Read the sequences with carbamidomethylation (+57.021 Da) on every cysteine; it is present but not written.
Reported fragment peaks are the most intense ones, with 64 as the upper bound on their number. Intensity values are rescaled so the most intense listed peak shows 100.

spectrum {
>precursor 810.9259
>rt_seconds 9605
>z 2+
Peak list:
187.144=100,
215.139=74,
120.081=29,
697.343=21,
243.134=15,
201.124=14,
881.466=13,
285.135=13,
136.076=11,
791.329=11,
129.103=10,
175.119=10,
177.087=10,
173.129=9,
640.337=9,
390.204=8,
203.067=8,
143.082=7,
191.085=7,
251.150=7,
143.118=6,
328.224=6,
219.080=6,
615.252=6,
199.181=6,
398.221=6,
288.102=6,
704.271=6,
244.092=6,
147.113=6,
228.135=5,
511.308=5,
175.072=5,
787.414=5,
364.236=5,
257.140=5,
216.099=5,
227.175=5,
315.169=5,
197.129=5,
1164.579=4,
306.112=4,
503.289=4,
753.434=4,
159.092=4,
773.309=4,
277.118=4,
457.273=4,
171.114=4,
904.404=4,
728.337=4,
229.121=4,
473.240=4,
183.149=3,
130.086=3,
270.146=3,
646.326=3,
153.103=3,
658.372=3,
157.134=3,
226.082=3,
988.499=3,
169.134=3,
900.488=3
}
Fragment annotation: y2 +SA 177.087 | y7 791.329 | y8 +L 904.404 | y10 +FL 1164.579 | b2 +TL 215.139 | b3 +I 328.224 | b4 +E 457.273 | y7-H2O 773.309 | b2-H2O 197.129 | a2 187.144 | DS-CO internal 175.072 | LI-CO internal 199.181 | DS internal 203.067 | SQ internal 216.099 | LI internal 227.175 | IE internal 243.134 | QD internal 244.092 | LH internal 251.150 | HF-CO internal 257.140 | EF internal 277.118 | HF internal 285.135 | LLH internal 364.236 | IEF internal 390.204 | LHF internal 398.221 | LIEF internal 503.289 | immonium F 120.081
Top candidate: TLIEFLLHFSQDSA
ID confidence: good
Alternatives: none in contention
Mods: none; Mass error: +10.9 ppm; Share of listed intensity explained: 60%; Bond coverage: 6 of 13; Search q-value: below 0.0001; Measured neutral mass: 1619.837 Da

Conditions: Material from Felis catus was analysed. Experimental condition: material: brain tissue; health: healthy. Cleaved with trypsin. Instrument and fragmentation method: Q Exactive HF, HCD.